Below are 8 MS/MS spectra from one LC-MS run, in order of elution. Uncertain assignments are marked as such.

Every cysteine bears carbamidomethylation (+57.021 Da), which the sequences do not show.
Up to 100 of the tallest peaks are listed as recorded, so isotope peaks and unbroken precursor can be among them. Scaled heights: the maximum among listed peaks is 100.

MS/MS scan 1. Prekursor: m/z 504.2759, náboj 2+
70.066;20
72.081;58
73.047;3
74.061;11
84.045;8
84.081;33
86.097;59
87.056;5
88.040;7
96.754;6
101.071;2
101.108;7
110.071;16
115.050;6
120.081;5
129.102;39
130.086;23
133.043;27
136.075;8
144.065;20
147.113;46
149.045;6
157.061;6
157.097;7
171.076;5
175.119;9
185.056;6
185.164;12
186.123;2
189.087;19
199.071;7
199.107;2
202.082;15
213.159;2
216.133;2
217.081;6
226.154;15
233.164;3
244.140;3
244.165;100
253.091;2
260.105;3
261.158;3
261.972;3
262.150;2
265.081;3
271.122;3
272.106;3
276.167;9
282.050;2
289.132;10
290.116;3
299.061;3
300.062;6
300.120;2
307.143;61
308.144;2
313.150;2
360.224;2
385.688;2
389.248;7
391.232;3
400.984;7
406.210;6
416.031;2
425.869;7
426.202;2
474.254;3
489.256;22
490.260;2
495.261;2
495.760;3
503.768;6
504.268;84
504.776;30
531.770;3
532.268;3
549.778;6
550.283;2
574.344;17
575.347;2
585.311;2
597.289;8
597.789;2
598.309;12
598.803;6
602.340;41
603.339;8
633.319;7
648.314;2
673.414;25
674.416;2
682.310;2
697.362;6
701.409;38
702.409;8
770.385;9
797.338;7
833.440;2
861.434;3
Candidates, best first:
* RFANIVCK: 0.45
* other: 0.55
Peaks accounted for:
72.081 → immonium V
84.081 → immonium K-NH3
86.097 → immonium L/I
87.056 → immonium N
101.108 → immonium K
120.081 → immonium F
129.102 → y1-H2O
130.086 → y1-NH3
133.043 → immonium C(cam)
147.113 → y1
289.132 → y2-H2O
290.116 → y2-NH3
307.143 → y2
308.144 → y2 iso1
406.210 → y3
489.256 → b4
490.260 → b4 iso1
495.760 → prec-NH3++
574.344 → a5
575.347 → a5 iso1
585.311 → b5-NH3
602.340 → b5
603.339 → b5 iso1
673.414 → a6
674.416 → a6 iso1
701.409 → b6
702.409 → b6 iso1
833.440 → a7
861.434 → b7

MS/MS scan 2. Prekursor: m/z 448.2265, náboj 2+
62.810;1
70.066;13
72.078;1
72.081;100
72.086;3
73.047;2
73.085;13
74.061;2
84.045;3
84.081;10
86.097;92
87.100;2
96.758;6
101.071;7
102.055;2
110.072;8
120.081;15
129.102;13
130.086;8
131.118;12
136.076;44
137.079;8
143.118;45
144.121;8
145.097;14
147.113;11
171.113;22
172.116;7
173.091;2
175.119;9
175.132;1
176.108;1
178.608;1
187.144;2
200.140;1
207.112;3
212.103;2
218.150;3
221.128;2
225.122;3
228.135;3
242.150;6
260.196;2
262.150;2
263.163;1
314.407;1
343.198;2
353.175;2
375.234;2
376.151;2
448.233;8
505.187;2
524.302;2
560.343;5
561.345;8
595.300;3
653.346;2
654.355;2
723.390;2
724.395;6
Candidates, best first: unknown

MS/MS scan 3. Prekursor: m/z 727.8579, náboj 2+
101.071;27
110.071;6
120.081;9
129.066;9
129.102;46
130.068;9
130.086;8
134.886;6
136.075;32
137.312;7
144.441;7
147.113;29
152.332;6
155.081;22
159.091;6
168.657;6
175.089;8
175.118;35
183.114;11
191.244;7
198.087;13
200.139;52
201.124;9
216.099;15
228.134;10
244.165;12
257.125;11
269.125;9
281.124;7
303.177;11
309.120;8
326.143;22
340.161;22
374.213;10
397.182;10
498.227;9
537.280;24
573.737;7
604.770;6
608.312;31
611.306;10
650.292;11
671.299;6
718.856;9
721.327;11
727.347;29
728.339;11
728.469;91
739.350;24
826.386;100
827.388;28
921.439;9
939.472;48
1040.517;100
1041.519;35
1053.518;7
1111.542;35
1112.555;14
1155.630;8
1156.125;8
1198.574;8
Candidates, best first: unknown

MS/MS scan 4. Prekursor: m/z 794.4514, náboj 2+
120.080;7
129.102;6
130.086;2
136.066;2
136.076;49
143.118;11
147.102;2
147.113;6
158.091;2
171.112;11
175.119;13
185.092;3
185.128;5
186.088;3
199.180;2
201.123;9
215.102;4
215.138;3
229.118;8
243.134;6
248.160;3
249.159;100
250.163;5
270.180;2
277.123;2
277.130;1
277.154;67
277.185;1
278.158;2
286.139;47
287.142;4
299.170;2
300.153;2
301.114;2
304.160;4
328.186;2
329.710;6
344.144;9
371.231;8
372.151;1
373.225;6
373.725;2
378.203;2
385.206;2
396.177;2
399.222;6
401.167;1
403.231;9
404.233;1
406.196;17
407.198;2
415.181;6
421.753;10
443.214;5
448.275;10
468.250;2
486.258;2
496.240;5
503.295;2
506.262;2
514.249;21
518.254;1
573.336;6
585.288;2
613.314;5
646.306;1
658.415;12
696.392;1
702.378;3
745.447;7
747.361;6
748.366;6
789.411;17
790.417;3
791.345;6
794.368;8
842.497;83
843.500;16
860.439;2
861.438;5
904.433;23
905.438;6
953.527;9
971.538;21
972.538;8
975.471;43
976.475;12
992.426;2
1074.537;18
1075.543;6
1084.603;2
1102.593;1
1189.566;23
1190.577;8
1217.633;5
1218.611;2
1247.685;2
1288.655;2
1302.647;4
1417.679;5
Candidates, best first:
* GDLISSLLTALKDNK: 0.30
* other: 0.70
Peaks accounted for:
129.102 → y1-H2O
130.086 → y1-NH3
147.113 → y1
286.139 → b3
287.142 → b3 iso1
371.231 → a4
399.222 → b4
486.258 → b5
953.527 → b10-H2O
971.538 → b10
972.538 → b10 iso1

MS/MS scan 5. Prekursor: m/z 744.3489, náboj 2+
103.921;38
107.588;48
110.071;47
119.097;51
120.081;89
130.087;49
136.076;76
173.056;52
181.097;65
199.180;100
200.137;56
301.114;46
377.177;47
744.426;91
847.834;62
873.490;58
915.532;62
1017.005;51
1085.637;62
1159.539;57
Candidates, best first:
* GDRGEQGFAGDPGPK: 0.25
* other: 0.75
Peaks accounted for:
120.081 → immonium F
130.087 → y1-NH3
173.056 → b2
1159.539 → y12

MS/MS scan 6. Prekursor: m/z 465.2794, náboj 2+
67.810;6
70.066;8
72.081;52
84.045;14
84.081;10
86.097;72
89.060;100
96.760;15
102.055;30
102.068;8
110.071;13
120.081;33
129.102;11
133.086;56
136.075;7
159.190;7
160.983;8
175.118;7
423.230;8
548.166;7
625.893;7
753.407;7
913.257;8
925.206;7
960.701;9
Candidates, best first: no confident match

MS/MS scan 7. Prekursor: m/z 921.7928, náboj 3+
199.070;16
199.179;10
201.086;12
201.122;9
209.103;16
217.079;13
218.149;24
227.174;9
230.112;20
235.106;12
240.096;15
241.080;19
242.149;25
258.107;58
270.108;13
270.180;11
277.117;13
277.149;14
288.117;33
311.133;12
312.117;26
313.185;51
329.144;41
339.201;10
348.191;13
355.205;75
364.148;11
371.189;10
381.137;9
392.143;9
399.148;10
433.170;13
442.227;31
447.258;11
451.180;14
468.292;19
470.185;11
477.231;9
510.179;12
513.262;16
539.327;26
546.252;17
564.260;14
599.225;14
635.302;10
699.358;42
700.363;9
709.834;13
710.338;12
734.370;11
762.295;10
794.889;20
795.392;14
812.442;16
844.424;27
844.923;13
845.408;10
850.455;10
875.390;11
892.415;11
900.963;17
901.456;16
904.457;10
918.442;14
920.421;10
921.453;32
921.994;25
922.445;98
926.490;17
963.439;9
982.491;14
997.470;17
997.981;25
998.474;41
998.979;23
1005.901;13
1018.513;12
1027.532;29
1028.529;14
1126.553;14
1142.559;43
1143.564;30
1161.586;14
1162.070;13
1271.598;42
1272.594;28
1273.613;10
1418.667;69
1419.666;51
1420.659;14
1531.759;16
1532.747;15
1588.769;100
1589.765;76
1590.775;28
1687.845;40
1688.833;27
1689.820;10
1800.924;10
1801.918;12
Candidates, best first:
* SEASETAERITGLFFDRFPPSSYR: 0.55
* other: 0.45
Peaks accounted for:
199.070 → b2-H2O
217.079 → b2
270.108 → b3-H2O
288.117 → b3
709.834 → y11++
710.338 → y11++ iso1
794.889 → y13++
795.392 → y13++ iso1
845.408 → y14++
1126.553 → b20++
1271.598 → y10
1272.594 → y10 iso1
1418.667 → y11
1419.666 → y11 iso1
1420.659 → y11 iso2
1531.759 → y12
1588.769 → y13
1589.765 → y13 iso1
1590.775 → y13 iso2

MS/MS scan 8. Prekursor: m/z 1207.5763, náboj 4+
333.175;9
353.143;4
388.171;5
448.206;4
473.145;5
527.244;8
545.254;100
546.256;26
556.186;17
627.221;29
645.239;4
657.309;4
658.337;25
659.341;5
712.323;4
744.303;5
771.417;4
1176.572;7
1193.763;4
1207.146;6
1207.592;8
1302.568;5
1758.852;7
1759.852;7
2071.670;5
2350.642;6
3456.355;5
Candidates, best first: no reliable match

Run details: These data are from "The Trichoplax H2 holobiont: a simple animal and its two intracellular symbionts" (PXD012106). Biological source: Trichoplax sp. H2. Conditions of this sample: material: whole animals. The protease used was trypsin. Tandem mass spectra were obtained on Q Exactive by means of HCD fragmentation.